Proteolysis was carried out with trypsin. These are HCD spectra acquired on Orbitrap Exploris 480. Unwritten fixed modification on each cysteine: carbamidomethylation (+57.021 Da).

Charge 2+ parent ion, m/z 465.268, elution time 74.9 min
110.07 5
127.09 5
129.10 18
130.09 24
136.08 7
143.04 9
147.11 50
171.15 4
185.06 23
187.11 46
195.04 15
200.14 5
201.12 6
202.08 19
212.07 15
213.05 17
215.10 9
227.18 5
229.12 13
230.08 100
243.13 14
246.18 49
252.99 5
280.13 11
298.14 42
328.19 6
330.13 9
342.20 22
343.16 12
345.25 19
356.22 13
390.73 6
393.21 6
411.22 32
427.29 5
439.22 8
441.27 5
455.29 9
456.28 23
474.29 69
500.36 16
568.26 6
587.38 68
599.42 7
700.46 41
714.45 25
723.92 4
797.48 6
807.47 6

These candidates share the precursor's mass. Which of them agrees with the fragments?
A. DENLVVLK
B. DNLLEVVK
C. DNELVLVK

B, which is DNLLEVVK. Per candidate, the matched b and y ions number 1 for A, 8 for B and 4 for C.

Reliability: very high, 99%
Peaks accounted for: 230.08 b2, 474.29 y4, 587.38 y5, 147.11 y1, 246.18 y2, 700.46 y6, 130.09 y1-17, 456.28 y4-18, 342.20 internal LEV, 202.08 a2, 345.25 y3, 129.10 y1-18, 213.05 b2-17, 212.07 b2-18, 243.13 internal LE, 356.22 internal LLE, 229.12 internal EV, 343.16 b3, 455.29 internal LLEV, 439.22 b4-17, 328.19 internal EVV, 797.48 y7-17, 568.26 b5-17, 201.12 internal EV-28, 227.18 internal LL, 441.27 internal LEVV